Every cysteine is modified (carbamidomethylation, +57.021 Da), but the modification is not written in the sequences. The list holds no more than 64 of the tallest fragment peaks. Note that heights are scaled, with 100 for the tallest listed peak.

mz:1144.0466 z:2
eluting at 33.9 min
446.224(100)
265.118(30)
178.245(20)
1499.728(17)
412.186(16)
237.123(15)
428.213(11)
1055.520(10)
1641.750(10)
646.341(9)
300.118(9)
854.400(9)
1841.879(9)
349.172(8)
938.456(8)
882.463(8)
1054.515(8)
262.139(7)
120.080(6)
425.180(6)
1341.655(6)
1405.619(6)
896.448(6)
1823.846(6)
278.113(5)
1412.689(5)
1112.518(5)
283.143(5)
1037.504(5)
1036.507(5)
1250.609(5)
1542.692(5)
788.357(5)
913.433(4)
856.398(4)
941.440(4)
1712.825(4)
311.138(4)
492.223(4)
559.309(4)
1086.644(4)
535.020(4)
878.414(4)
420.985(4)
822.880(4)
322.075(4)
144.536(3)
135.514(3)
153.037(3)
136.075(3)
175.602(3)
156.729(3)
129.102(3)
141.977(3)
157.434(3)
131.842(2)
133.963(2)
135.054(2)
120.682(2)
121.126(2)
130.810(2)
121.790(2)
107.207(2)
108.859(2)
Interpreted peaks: y(2) 262.139, y(3) 349.172, y(4) 446.224, y(5) 559.309, y(6) 646.341, y(8) 882.463, y(10) 1112.518, y(12) 1341.655, y(13) 1412.689, y(14) 1499.728, y(16) 1712.825, y(17)^2+ 938.456, b(2) 265.118, b(3) 412.186, b(6) 788.357, b(12) 1405.619, b(13) 1542.692, b(14) 1641.750, b(16) 1841.879, y(1)-H2O 129.102, y(4)-H2O 428.213, b(15)-NH3^2+ 856.398, b(16)-H2O 1823.846, a(2) 237.123, int YN 278.113, int YF-CO 283.143, int PSD 300.118, int YF 311.138, int FYN 425.180, immonium F 120.080, immonium Y 136.075
Assignment: TYFYNVSATKDDHVSIPSDK
Posterior probability: 99%
Alternatives: n/a
Mods: none
Chemical formula: C102H151N25O35
Theoretical neutral mass: 2286.0804 Da
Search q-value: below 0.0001
Precursor neutral mass: 2286.079 Da

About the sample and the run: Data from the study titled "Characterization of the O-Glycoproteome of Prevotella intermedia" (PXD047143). Source organism: Prevotella intermedia ATCC 25611 = DSM 20706. The sample: strain: ATCC 25611. The digestion used trypsin. Source instrument: Orbitrap Fusion Lumos.